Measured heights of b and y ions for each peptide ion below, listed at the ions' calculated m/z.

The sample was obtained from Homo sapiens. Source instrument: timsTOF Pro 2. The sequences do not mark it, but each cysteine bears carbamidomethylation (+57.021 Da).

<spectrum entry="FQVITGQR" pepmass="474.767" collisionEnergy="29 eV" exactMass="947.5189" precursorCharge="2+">
<mass>276.134 303.178 360.199 375.203 461.247 574.331 673.399</mass>
<intensity>30 41 22 21 54 9 100</intensity>
<ion>"b2" "y2" "y3" "b3" "y4" "y5" "y6"</ion>
</spectrum>

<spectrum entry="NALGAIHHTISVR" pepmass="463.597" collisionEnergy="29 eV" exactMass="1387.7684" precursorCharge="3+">
<mass>299.171 356.709 361.219 407.720 425.238 427.230 474.303 481.780 517.299 545.809 575.351 602.352 607.836 637.870 677.373 712.410 849.469 962.553</mass>
<intensity>9 70 28 27 64 9 19 19 9 74 100 8 50 40 27 53 42 17</intensity>
<ion>"b3" "y6^2" "y3" "b8^2" "y7^2" "b5" "y4" "y8^2" "y9^2" "y10^2" "y5" "y11^2" "b12^2" "y12^2" "b7" "y6" "y7" "y8"</ion>
</spectrum>

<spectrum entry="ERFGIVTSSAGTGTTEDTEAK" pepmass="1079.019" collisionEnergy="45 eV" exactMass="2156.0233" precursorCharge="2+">
<mass>448.240 490.241 563.267 702.393 1052.474</mass>
<intensity>54 100 24 71 61</intensity>
<ion>"y4" "b4" "y5" "b6" "y10"</ion>
</spectrum>

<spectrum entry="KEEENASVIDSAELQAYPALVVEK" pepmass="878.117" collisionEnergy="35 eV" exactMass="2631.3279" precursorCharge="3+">
<mass>258.145 375.224 378.237 387.187 459.768 474.292 500.751 516.230 558.264 559.316 587.376 601.780 630.273 637.299 701.310 701.820 755.466 758.362 788.342 822.392 857.910 887.411 918.529 939.442 989.567 1000.495 1115.521 1117.625 1202.554 1230.709 1273.591 1359.752 1402.633 1515.717</mass>
<intensity>64 10 61 32 55 41 69 42 31 10 37 10 56 54 70 54 67 45 47 33 100 41 46 26 54 91 22 62 10 34 28 37 37 10</intensity>
<ion>"b2" "y3" "y7^2" "b3" "y8^2" "y4" "b9^2" "b4" "b10^2" "y10^2" "y5" "b11^2" "b5" "b12^2" "b6" "b13^2" "y7" "b14^2" "b7" "b15^2" "b16^2" "b8" "y8" "b17^2" "y9" "b9" "b10" "y10" "b11" "y11" "b12" "y12" "b13" "b14"</ion>
</spectrum>

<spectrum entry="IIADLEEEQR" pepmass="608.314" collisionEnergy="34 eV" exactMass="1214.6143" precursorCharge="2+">
<mass>298.213 303.178 413.239 432.220 526.324 561.263 655.366 690.305 803.389 913.451 918.416 989.453 1102.537</mass>
<intensity>7 9 56 32 64 60 10 47 67 7 49 100 16</intensity>
<ion>"b3" "y2" "b4" "y3" "b5" "y4" "b6" "y5" "y6" "b8" "y7" "y8" "y9"</ion>
</spectrum>

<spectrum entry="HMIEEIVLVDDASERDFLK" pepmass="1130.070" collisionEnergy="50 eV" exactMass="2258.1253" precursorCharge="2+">
<mass>382.191 511.233 753.360 807.436 852.428 965.505 965.512 1064.581 1179.608 1195.559 1294.627 1294.635 1407.711 1506.780 1619.864</mass>
<intensity>81 27 30 57 48 56 33 26 77 24 42 29 28 56 100</intensity>
<ion>"b3" "b4" "b6" "y6" "b7" "y8" "b8" "b9" "b10" "y10" "y11" "b11" "y12" "y13" "y14"</ion>
</spectrum>

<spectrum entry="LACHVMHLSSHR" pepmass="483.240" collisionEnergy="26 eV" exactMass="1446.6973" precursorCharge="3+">
<mass>312.178 345.159 368.696 399.210 425.197 434.216 481.739 483.751 486.242 552.280 581.286 599.326 632.295 667.814 712.327 736.385 867.425 962.470 966.494 1103.553</mass>
<intensity>22 41 37 7 54 49 14 31 66 100 6 50 93 28 37 32 23 8 27 22</intensity>
<ion>"y2" "b3" "y6^2" "y3" "b7^2" "y7^2" "b8^2" "y8^2" "y4" "y9^2" "b5" "y5" "y10^2" "y11^2" "b6" "y6" "y7" "b8" "y8" "y9"</ion>
</spectrum>

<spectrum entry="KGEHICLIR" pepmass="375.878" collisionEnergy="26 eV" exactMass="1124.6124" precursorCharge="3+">
<mass>288.203 401.287 406.234 452.225 499.266 561.318 674.402 811.461</mass>
<intensity>27 74 8 20 40 100 46 27</intensity>
<ion>"y2" "y3" "y6^2" "b4" "y8^2" "y4" "y5" "y6"</ion>
</spectrum>

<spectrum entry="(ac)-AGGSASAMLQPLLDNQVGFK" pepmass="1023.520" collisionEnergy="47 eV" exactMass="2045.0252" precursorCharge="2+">
<mass>351.203 450.271 692.373 807.400 920.484 1033.568 1130.620 1258.679 1371.763 1502.804 1573.841</mass>
<intensity>100 51 17 32 13 13 43 36 73 77 19</intensity>
<ion>"y3" "y4" "y6" "y7" "y8" "y9" "y10" "y11" "y12" "y13" "y14"</ion>
</spectrum>